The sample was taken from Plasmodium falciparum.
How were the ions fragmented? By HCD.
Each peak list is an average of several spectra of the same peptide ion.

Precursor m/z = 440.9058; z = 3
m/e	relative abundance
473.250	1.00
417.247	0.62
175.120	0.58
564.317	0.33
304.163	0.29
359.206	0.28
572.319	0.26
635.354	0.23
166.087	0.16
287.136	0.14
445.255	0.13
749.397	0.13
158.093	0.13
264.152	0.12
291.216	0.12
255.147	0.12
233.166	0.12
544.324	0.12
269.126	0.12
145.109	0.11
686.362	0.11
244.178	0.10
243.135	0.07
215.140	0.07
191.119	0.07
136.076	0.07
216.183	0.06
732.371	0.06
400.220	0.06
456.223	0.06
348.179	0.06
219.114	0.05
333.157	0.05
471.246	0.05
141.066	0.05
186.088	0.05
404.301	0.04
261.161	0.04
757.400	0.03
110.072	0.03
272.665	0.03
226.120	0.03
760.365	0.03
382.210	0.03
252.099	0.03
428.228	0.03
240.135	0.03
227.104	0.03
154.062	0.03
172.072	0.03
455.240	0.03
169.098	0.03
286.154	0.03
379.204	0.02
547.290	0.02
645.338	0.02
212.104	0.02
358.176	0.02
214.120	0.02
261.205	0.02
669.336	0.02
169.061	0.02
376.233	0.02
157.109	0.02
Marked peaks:
  175.120 y1 +R
  304.163 y2 +E
  417.247 y3 +I
  564.317 y4 +F
  635.354 y5 +A
  749.397 y6 +N
  244.178 b1 +[iTRAQ4plex]-V
  359.206 b2 +D
  473.250 b3 +N
  572.319 b4 +V
  686.362 b5 +N
  757.400 b6 +A
  157.109 y1-H2O
  158.093 y1-NH3
  286.154 y2-H2O
  287.136 y2-NH3
  400.220 y3-NH3
  547.290 y4-NH3
  732.371 y6-NH3
  455.240 b3-H2O
  456.223 b3-NH3
  669.336 b5-NH3
  216.183 a1
  445.255 a3
  544.324 a4
  186.088 NA internal
  191.119 AF-CO internal
  214.120 NV internal
  215.140 IE-CO internal
  219.114 AF internal
  233.166 FI-CO internal
  243.135 IE internal
  261.161 FI internal
  333.157 NAF internal
  145.109 cleaved tag
Sequence: [iTRAQ4plex]-VDNVNAFIER
Chance of being right: 99%
Theoretical neutral mass: 1319.6955 Da | Share of listed intensity explained: 80% | Backbone bonds with an ion: 9 of 9